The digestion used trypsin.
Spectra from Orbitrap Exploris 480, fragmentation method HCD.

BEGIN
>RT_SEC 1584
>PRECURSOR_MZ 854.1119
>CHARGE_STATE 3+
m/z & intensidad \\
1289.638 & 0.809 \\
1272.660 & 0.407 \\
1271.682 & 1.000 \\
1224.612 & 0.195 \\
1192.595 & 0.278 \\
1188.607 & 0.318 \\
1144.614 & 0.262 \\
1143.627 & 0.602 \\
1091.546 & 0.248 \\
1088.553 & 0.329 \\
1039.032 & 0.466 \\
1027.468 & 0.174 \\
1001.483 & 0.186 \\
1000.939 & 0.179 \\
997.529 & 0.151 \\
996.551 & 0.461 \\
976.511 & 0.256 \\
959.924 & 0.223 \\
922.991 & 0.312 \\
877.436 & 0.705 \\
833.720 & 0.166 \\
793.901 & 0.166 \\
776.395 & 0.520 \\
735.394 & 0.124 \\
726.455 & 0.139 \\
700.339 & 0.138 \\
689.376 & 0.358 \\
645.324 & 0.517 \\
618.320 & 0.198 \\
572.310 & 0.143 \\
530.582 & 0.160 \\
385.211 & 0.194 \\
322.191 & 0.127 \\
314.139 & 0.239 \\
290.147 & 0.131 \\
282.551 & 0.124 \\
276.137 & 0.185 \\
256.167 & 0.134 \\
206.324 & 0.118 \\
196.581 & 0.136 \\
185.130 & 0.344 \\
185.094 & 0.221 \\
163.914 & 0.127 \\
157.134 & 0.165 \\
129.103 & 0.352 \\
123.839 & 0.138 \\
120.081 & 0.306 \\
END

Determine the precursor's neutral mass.
In daltons, 2559.314, from (m/z − 1.00728) × 3.

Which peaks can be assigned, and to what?
120.081,imm. F
157.134,a2+
185.130,b2+
256.167,b3+
276.137,int. FQ
314.139,int. PTD
385.211,b4+
572.310,b11++
618.320,y5+
645.324,y12++
700.339,y13-H2O++
735.394,b14++
776.395,y7+
877.436,y8+
976.511,y9+
996.551,b10+
1039.032,y19++
1088.553,y20++
1091.546,y10+
1143.627,b11+
1188.607,y22++
1192.595,y11+
1271.682,b12+
1289.638,y12+

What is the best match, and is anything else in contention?
LAAEVGDRALFQPTDVTSAESVQR
Estimated probability: 99%